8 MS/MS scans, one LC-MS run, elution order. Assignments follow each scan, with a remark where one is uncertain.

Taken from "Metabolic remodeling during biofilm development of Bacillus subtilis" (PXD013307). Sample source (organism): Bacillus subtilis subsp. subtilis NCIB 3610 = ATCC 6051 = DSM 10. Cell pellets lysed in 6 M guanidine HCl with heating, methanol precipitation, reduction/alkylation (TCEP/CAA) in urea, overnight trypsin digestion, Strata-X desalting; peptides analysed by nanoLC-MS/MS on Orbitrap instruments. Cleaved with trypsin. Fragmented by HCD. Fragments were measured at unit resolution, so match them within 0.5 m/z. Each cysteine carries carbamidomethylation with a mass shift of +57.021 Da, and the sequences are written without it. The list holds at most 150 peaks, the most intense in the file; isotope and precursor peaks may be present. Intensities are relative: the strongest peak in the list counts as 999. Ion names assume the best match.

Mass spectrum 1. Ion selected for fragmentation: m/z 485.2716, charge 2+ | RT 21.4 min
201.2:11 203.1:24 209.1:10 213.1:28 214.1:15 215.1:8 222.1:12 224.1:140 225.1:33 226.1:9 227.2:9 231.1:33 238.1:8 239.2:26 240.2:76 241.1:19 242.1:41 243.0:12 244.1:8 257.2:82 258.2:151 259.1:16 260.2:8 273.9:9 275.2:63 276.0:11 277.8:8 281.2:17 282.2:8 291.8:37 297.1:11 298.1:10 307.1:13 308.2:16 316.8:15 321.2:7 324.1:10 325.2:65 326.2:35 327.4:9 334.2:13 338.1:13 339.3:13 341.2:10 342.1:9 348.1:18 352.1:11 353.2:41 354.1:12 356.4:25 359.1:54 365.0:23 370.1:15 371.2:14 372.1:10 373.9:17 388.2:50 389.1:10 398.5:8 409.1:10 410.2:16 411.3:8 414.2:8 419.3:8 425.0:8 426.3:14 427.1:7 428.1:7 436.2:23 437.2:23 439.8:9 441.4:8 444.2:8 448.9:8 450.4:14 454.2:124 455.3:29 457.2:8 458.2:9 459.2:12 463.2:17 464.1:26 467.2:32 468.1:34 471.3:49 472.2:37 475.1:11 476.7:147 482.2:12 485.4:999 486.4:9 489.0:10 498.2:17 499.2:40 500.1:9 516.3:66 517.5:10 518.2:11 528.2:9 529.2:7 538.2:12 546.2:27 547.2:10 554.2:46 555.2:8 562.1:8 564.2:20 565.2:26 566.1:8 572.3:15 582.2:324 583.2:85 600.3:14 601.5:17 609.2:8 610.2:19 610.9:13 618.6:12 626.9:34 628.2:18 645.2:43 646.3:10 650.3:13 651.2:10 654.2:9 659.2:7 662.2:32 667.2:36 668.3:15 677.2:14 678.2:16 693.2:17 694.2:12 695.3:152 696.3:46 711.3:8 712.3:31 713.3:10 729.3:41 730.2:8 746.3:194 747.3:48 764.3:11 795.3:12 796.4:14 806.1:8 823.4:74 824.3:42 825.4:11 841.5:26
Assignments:
y2	275.2
y3	388.2
y4	516.3
y5	645.2
y7	841.5
b2	242.1
b3	325.2
b4	454.2
b5	582.2
b6	695.3
b7	823.4
y2-H2O	257.2
b2-H2O	224.1
b3-H2O	307.1
b4-H2O	436.2
b4-NH3	437.2
b5-NH3	565.2
a3	297.1
p-H2O^2	476.7
y3+i	389.1
b4+i	455.3
y4+i	517.5
b5-NH3+i	566.1
b5+i	583.2
y5+i	646.3
b6+i	696.3
b7+i	824.3
Best hit: QIT[Dehydrated]EQLQK (0.80); none of these (0.20)

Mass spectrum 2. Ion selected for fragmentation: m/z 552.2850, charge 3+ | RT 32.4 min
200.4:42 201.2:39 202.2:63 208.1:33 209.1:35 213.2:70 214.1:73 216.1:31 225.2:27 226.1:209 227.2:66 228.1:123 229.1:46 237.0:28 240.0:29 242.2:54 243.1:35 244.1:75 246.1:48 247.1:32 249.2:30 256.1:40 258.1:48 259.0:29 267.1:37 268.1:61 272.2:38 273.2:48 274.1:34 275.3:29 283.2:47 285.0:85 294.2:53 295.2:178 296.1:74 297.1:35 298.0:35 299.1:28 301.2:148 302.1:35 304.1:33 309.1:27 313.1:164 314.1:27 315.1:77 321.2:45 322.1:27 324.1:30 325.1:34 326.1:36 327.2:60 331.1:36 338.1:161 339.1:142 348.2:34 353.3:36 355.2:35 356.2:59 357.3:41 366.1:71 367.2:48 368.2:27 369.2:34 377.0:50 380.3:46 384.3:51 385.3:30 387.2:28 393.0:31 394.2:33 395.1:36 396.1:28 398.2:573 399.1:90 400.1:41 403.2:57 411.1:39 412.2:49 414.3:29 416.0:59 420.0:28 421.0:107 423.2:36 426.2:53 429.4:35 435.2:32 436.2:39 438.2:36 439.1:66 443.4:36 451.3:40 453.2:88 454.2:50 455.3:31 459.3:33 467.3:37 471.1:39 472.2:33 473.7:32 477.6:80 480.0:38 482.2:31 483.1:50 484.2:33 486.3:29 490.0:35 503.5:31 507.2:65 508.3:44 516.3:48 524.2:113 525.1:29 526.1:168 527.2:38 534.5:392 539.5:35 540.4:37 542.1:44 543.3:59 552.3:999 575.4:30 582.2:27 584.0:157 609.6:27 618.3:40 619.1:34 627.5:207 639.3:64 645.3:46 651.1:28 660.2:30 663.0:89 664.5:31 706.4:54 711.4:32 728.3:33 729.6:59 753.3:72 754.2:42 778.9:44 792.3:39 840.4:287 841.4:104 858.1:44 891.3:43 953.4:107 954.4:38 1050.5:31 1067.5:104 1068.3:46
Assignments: no ion series assigned
Best hit: unassigned

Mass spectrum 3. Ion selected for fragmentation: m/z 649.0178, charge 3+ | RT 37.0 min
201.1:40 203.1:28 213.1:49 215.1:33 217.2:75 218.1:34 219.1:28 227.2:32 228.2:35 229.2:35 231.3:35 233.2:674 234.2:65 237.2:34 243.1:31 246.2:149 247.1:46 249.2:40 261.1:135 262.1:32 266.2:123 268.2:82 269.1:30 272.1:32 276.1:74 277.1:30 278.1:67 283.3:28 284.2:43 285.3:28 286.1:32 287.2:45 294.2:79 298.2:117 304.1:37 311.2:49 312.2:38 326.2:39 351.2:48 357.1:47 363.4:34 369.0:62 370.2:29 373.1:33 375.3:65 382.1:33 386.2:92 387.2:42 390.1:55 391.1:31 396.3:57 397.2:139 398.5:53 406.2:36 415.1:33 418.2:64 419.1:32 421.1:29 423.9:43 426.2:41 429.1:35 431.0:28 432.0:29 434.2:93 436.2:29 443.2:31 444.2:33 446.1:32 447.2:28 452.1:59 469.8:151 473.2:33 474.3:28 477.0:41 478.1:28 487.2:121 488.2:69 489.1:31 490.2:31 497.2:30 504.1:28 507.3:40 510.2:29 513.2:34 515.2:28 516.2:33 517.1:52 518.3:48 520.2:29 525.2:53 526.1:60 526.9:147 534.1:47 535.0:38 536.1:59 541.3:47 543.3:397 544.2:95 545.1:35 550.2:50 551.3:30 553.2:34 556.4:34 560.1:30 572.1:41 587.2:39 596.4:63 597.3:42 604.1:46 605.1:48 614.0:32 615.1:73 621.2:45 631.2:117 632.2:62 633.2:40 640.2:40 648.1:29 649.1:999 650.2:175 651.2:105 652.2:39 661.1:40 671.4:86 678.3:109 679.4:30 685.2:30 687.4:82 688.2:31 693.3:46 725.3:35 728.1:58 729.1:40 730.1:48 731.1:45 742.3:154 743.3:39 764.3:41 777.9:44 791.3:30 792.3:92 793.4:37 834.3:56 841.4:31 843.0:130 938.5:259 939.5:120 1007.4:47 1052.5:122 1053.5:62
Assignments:
y2	246.2
y3	375.3
y5	543.3
y6	671.4
y7	742.3
y9	938.5
y9^2	469.8
y10	1052.5
y10^2	526.9
y13^2	678.3
y14^2	728.1
y16^2	843.0
b2	261.1
b3	390.1
b9	1007.4
a2	233.2
y5+i	544.2
y7+i	743.3
y9+i	939.5
y10+i	1053.5
Best hit: FIETVGT[Dehydrated]YNPVAKPAEVK (0.55); FIET[Dehydrated]VGTYNPVAKPAEVK (0.25); none of these (0.20)
Too few site-determining ions to place the modification firmly.

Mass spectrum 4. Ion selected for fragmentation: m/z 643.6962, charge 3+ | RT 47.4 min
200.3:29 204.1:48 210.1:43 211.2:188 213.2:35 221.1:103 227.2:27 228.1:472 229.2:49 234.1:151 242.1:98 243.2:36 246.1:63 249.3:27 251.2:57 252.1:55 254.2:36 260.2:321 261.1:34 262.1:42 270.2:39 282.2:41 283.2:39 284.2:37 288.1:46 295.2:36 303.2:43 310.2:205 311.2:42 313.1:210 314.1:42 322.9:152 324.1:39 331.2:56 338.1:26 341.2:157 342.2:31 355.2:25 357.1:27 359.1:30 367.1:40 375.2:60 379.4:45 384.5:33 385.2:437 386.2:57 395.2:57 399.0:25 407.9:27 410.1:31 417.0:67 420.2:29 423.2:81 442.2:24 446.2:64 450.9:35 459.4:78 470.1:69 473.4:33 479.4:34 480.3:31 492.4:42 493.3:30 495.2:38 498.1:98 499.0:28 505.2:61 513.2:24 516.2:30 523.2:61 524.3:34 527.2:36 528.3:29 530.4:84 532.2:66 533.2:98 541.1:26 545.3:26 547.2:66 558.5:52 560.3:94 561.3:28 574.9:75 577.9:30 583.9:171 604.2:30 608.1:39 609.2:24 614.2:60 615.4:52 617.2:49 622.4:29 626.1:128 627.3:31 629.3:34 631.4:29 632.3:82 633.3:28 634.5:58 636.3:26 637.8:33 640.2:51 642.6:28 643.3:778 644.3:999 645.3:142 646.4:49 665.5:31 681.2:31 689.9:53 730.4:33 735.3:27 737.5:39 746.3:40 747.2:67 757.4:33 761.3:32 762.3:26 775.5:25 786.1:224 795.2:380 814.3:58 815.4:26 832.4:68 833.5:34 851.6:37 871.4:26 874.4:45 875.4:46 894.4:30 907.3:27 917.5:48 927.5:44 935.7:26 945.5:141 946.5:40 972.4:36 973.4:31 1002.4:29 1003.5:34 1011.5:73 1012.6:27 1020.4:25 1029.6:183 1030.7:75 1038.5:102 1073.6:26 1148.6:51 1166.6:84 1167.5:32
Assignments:
y2	260.2
y3	375.2
y4	446.2
y5	547.2
y6^2	322.9
y7	757.4
y7^2	379.4
y8	814.3
y11	1029.6
y12	1166.6
y12^2	583.9
y13^2	640.2
y14^2	689.9
y15^2	746.3
y16^2	795.2
y17^2	851.6
b3	228.1
b4	341.2
b12^2	558.5
b5-H2O	420.2
b7-H2O	632.3
b14-H2O^2	634.5
a4	313.1
y16^3 or y5-NH3	530.4
b7-H2O+i	633.3
y8+i	815.4
y11+i	1030.7
y12+i	1167.5
Best hit: ST[Dehydrated]GLPLVLHGGTGIPTADIK (0.50); S[Dehydrated]TGLPLVLHGGTGIPTADIK (0.35)
Too few site-determining ions to place the modification firmly.

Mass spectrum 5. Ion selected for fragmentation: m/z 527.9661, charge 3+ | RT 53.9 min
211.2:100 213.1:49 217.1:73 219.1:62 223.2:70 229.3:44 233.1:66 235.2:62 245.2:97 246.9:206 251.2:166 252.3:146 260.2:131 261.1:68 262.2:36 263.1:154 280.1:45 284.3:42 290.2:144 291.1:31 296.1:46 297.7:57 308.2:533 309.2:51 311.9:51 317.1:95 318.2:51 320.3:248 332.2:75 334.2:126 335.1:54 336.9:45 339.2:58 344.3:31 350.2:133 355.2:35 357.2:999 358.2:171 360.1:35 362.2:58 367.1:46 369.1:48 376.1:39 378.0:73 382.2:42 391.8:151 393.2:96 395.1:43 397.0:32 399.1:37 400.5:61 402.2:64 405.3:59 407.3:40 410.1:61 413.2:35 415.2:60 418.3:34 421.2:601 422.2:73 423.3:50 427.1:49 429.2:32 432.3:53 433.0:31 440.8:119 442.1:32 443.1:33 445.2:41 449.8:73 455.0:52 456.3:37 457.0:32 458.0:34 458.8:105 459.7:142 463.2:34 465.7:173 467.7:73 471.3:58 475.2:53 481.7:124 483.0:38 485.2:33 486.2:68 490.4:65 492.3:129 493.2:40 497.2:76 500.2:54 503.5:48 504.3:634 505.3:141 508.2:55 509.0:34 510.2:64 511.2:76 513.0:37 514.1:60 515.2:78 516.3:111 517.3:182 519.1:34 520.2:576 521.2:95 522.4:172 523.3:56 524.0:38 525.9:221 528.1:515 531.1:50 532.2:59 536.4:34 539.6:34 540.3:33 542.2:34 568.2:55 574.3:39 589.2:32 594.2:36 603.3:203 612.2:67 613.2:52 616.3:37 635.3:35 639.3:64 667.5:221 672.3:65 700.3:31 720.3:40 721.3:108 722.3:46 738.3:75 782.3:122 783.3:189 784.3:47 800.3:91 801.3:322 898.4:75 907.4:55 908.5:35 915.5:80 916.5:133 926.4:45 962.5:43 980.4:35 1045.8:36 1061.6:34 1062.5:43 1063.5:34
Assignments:
y2	260.2
y3	357.2
y4	504.3
y5	603.3
y6	672.3
y8	915.5
y9	1062.5
b3	308.2
b4	421.2
b4^2	211.2
b5	520.2
b6	667.5
b6^2	334.2
b7	782.3
b3-H2O	290.2
a3	280.1
a4	393.2
a5	492.3
b7^2 or y7-H2O^2	391.8
y3+i	358.2
b4+i	422.2
y4+i	505.3
b5+i	521.2
y9+i	1063.5
Best hit: GIHLVFDQS[Dehydrated]VFPLK (0.90)
Calculated mass: 1580.8715 Da; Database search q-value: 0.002

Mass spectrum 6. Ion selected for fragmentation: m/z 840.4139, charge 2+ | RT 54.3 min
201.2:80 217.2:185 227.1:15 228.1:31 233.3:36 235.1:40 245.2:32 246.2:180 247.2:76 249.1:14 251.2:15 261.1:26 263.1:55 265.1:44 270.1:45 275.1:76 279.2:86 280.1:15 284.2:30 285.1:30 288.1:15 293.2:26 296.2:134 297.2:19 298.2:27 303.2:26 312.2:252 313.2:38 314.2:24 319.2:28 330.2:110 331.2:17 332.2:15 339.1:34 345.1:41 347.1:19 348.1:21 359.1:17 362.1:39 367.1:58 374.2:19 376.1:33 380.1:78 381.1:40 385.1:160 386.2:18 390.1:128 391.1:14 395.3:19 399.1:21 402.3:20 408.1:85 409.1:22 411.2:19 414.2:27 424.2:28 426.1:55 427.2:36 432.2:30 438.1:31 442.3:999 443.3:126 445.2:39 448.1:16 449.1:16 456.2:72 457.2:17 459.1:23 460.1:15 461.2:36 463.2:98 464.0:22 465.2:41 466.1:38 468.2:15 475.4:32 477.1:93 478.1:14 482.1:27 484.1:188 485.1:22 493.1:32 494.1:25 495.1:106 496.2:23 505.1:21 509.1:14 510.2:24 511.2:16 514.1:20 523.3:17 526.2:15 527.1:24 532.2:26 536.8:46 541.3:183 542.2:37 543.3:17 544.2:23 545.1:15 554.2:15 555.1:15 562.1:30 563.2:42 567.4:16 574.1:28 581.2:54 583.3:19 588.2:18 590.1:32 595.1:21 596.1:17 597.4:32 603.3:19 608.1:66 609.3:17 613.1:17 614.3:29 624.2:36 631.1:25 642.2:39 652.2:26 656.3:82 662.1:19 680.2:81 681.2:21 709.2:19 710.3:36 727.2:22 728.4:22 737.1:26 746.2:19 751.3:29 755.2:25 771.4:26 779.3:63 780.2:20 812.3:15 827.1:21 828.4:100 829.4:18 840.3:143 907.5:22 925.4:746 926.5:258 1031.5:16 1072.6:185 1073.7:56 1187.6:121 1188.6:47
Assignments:
y2	246.2
y3	345.1
y4	442.3
y5	541.3
y6	656.3
y7	771.4
y8	828.4
y9	925.4
y9^2	463.2
y10	1072.6
y11	1187.6
b2	201.2
b3	330.2
b4	493.1
b6	755.2
y2-H2O	228.1
y9-H2O	907.5
b3-H2O	312.2
b5-H2O	590.1
a4	465.2
y4+i	443.3
y5+i	542.2
y8+i	829.4
y9+i	926.5
y10+i	1073.7
y11+i	1188.6
Best hit: LSEYDFPGDDVPVVK (0.99)
Calculated mass: 1678.8090 Da; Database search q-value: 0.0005; Termini: one end was not made by the enzyme

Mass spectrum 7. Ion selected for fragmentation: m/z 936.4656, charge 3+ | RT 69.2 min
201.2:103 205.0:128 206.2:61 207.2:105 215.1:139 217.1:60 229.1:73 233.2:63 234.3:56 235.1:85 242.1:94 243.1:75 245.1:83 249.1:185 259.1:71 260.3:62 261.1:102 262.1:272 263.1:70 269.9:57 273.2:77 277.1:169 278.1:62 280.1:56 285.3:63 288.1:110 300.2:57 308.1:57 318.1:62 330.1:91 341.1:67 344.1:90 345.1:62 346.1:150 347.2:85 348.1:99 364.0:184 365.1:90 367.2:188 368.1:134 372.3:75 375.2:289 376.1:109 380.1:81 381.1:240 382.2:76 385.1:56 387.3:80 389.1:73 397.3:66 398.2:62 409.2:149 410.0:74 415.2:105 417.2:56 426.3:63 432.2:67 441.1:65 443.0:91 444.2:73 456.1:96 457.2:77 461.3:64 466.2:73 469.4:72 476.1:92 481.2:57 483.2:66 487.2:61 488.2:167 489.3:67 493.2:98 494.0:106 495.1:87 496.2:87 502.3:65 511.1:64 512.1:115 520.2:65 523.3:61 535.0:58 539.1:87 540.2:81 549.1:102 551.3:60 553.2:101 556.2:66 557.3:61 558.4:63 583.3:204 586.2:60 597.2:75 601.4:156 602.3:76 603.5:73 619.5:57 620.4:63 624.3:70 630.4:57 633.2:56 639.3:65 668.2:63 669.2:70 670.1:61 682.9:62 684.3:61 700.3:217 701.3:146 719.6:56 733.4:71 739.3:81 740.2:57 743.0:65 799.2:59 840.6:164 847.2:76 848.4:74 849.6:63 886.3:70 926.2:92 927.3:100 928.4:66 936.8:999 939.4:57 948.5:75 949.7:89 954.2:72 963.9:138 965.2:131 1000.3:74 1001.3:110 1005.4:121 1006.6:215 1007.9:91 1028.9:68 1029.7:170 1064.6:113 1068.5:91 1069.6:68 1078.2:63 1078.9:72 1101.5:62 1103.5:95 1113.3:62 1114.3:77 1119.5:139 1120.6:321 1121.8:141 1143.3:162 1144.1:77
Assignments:
y2	262.1
y3	409.2
y5	553.2
y6	700.3
y8	886.3
b2	215.1
b4	415.2
a3	300.2
Best hit: TLLSPNGGGEPTGALAEEINSVFGSFDK (0.90)
Calculated mass: 2806.3661 Da; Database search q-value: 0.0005; Termini: one end was not made by the enzyme

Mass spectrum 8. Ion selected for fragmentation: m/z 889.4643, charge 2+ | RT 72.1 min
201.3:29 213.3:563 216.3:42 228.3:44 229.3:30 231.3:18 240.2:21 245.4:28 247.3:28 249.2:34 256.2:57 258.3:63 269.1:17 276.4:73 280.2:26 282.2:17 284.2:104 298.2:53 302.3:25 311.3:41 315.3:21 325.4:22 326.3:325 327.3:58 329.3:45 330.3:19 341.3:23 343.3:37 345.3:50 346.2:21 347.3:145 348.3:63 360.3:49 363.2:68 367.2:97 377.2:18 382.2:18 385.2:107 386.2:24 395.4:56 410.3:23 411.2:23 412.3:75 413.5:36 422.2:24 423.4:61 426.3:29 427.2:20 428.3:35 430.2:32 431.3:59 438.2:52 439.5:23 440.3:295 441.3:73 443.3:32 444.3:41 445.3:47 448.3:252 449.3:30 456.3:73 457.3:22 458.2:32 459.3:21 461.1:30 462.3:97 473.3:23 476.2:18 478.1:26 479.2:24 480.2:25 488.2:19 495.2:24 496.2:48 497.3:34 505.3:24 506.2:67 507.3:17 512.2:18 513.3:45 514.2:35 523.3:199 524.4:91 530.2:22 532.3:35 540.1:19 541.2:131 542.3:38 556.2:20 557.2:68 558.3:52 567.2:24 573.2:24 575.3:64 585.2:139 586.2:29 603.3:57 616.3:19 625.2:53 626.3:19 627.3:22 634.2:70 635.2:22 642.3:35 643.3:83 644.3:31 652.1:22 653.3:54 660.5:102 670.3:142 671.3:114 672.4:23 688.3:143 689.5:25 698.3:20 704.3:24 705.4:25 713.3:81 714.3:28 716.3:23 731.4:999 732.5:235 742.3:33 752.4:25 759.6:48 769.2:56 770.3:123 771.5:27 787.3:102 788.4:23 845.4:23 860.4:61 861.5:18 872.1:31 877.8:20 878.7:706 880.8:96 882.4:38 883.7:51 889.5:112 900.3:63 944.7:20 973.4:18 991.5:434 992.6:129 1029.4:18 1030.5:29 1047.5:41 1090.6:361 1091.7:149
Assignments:
y3	347.3
y4	448.3
y5	634.2
y6	731.4
y7	878.7
y8	991.5
y9	1090.6
b3	326.3
b4	440.3
b5	541.2
b6	688.3
b7	787.3
b9	1047.5
y4-H2O	430.2
y6-H2O	713.3
y7-H2O	860.4
b4-H2O	422.2
b5-H2O	523.3
b6-H2O	670.3
b7-NH3	770.3
a3	298.2
a4	412.3
a5	513.3
b4+i	441.3
y4+i	449.3
b5-H2O+i	524.4
b5+i	542.3
y5+i	635.2
b6+i	689.5
y6+i	732.5
b7+i	788.4
y8+i	992.6
y9+i	1091.7
Best hit: PDLNTFVIFPWTAEK (0.99)
Calculated mass: 1776.9087 Da; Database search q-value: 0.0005; Termini: one end was not made by the enzyme